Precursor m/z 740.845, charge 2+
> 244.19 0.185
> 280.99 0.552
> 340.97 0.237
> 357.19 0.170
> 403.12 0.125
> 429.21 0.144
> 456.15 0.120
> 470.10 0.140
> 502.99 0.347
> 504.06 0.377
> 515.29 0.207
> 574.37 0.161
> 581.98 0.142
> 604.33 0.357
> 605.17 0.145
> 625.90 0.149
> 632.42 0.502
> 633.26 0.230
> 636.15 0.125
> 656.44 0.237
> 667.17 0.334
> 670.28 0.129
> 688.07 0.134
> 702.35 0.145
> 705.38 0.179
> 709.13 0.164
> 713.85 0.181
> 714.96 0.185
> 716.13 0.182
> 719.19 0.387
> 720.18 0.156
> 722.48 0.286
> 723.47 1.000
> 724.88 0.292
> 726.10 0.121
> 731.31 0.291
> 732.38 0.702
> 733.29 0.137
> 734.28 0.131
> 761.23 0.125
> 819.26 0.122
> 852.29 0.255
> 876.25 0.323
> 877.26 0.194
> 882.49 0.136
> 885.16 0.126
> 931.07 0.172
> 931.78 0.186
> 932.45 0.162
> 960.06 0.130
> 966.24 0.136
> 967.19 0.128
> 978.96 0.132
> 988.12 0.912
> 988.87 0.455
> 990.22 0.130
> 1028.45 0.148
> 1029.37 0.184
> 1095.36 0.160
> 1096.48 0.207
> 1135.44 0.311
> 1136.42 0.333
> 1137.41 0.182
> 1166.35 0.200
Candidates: {"WGAAENNAYTEVR": "99%"}
PTMs: none; Intensity explained: 10%; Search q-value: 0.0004; Precursor neutral mass: 1479.675 Da
Explained peaks:
> 244.19 0.185 unknown
> 280.99 0.552 unknown
> 340.97 0.237 unknown
> 357.19 0.170 unknown
> 403.12 0.125 y3
> 429.21 0.144 unknown
> 456.15 0.120 unknown
> 470.10 0.140 unknown
> 502.99 0.347 unknown
> 504.06 0.377 y4
> 515.29 0.207 unknown
> 574.37 0.161 unknown
> 581.98 0.142 unknown
> 604.33 0.357 unknown
> 605.17 0.145 unknown
> 625.90 0.149 unknown
> 632.42 0.502 unknown
> 633.26 0.230 unknown
> 636.15 0.125 unknown
> 656.44 0.237 unknown
> 667.17 0.334 y5
> 670.28 0.129 unknown
> 688.07 0.134 unknown
> 702.35 0.145 unknown
> 705.38 0.179 unknown
> 709.13 0.164 unknown
> 713.85 0.181 unknown
> 714.96 0.185 unknown
> 716.13 0.182 unknown
> 719.19 0.387 unknown
> 720.18 0.156 unknown
> 722.48 0.286 unknown
> 723.47 1.000 unknown
> 724.88 0.292 unknown
> 726.10 0.121 unknown
> 731.31 0.291 unknown
> 732.38 0.702 unknown
> 733.29 0.137 unknown
> 734.28 0.131 unknown
> 761.23 0.125 unknown
> 819.26 0.122 unknown
> 852.29 0.255 y7
> 876.25 0.323 unknown
> 877.26 0.194 unknown
> 882.49 0.136 unknown
> 885.16 0.126 unknown
> 931.07 0.172 unknown
> 931.78 0.186 unknown
> 932.45 0.162 unknown
> 960.06 0.130 unknown
> 966.24 0.136 y8
> 967.19 0.128 unknown
> 978.96 0.132 unknown
> 988.12 0.912 unknown
> 988.87 0.455 unknown
> 990.22 0.130 unknown
> 1028.45 0.148 unknown
> 1029.37 0.184 unknown
> 1095.36 0.160 y9
> 1096.48 0.207 unknown
> 1135.44 0.311 unknown
> 1136.42 0.333 unknown
> 1137.41 0.182 unknown
> 1166.35 0.200 y10

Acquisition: Digestion protease: trypsin. How were the ions fragmented? By CID. Fragments were measured at unit resolution, so match them within 0.5 m/z.